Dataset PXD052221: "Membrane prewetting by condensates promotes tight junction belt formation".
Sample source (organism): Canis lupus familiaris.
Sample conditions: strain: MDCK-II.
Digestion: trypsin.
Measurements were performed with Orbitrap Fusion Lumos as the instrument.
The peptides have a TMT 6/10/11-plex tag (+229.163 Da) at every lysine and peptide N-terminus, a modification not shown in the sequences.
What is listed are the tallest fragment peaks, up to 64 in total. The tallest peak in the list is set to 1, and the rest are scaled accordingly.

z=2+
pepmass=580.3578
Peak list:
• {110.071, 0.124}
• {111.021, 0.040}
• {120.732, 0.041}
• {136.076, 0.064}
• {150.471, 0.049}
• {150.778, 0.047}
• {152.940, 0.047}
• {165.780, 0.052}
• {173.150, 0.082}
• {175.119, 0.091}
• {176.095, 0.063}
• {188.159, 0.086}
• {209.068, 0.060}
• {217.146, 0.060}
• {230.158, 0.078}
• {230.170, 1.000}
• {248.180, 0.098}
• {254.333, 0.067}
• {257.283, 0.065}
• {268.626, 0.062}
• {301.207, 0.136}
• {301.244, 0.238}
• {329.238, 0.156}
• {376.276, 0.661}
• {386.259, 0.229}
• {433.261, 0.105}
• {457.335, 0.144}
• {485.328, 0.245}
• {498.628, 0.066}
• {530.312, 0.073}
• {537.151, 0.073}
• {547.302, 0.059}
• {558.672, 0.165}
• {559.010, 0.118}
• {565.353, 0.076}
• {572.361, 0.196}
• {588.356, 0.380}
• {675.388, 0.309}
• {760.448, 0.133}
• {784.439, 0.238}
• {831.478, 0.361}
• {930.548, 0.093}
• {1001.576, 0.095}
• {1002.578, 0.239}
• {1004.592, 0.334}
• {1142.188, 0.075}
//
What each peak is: 230.170 tag ion; 301.244 a1+; 329.238 b1+; 376.276 y1+; 386.259 b2+; 457.335 a3+; 485.328 b3+; 572.361 b4+; 588.356 y3+; 675.388 y4+; 784.439 b6+; 831.478 y6+
Assignment: VGVSPDK
Chance of being right: 98%
Modifications: only the fixed ones | Precursor mass error: -0.3 ppm | Intensity explained: 57%